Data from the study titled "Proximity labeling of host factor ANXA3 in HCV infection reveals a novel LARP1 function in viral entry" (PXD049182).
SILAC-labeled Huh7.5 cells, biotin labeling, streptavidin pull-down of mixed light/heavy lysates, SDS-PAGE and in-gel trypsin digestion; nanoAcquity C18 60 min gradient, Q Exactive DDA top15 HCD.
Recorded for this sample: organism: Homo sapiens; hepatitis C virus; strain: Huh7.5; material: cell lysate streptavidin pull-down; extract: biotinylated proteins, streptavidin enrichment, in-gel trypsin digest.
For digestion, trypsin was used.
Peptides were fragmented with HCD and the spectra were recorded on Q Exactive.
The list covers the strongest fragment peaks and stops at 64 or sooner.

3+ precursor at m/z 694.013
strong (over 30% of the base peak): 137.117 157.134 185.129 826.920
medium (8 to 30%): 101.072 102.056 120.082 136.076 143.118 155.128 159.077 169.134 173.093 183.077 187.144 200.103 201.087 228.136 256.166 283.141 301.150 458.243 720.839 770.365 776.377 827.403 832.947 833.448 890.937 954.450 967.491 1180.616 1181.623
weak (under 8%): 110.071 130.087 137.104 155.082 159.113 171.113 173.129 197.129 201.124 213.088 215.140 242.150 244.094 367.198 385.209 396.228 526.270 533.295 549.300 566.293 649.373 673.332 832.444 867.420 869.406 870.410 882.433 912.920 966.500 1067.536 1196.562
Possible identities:
1) LAASGEGGLQELSGHFENQK[+8.0142] 0.99
Share of listed intensity explained: 43%
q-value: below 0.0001
Source protein: Drebrin (DBN1, Q16643)
Observed mass: 2079.017 Da
Stretches of unproven order: L1-A2, G5-E6, G7-Q10, G14-H15, E17-Q19
Interpreted peaks: 101.07 imm. Q | 102.06 imm. E | 110.07 imm. H | 120.08 imm. F | 137.12 y(1)-H2O | 155.13 y(1) | 157.13 a(2) | 185.13 b(2) | 228.14 int. GGL | 244.09 int. GEG | 256.17 b(3) | 526.27 y(4) | 673.33 y(5) | 776.38 y(14)++ | 867.42 y(7) | 869.41 y(16)++ | 912.92 y(17)++ | 954.45 y(8) | 1067.54 y(9) | 1196.56 y(10)